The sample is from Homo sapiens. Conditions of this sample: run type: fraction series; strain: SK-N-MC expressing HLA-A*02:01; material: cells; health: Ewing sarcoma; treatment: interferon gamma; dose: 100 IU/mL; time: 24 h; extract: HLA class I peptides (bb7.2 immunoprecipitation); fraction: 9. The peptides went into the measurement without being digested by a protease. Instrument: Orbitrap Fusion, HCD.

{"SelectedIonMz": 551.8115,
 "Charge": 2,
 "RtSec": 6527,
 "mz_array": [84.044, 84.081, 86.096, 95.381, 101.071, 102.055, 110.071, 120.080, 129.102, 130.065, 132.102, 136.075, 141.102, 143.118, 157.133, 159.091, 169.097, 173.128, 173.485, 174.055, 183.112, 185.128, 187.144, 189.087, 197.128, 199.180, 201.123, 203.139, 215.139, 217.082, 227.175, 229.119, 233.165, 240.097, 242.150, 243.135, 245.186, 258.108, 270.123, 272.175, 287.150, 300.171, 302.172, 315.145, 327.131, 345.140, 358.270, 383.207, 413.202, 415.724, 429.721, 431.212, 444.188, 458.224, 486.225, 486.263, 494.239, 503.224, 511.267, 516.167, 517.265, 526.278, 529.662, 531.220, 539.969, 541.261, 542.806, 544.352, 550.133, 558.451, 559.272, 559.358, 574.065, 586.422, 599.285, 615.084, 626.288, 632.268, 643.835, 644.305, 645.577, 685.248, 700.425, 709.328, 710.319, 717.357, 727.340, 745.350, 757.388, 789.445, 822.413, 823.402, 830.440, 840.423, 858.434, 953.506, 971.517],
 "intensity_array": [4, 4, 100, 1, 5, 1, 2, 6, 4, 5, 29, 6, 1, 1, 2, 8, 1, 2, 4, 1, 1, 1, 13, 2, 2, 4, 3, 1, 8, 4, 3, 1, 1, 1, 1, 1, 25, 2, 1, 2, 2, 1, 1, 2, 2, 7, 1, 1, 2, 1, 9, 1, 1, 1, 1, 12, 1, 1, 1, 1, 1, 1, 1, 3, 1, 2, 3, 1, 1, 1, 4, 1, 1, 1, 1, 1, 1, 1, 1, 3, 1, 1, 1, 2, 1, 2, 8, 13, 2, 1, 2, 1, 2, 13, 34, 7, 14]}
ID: TLSEQWIIL (near certain, 99%)
Modified residues: none
Chemical formula: C52H83N11O15
Monoisotopic mass: 1101.6070 Da
Error: +1.3 ppm
Share of listed intensity explained: 75%
Bonds covered: 7 of 8
Organism: Homo sapiens
Observed mass: 1101.608 Da
Annotated peaks: 84.044 imm E-H2O | 86.096 imm L/I | 101.071 imm Q | 102.055 imm E | 132.102 y1 | 159.091 imm W | 173.128 int(LS-CO) | 183.112 int(LS-H2O) | 187.144 a2 | 189.087 int(SE-CO) | 197.128 b2-H2O | 201.123 int(LS) | 215.139 b2 | 217.082 int(SE) | 227.175 y2-H2O | 240.097 int(EQ-H2O) | 245.186 y2 | 258.108 int(EQ) | 272.175 int(WI-CO) | 287.150 int(QW-CO) | 300.171 int(WI) | 302.172 b3 | 315.145 int(QW) | 327.131 int(SEQ-H2O) | 345.140 int(SEQ) | 358.270 y3 | 413.202 b4-H2O | 431.212 b4 | 444.188 int(EQW) | 458.224 int(LSEQ) | 531.220 int(SEQW) | 541.261 b5-H2O | 542.806 prec-H2O++ | 544.352 y4 | 559.272 b5 | 717.357 a6 | 727.340 b6-H2O | 745.350 b6 | 830.440 a7 | 840.423 b7-H2O | 858.434 b7 | 953.506 b8-H2O | 971.517 b8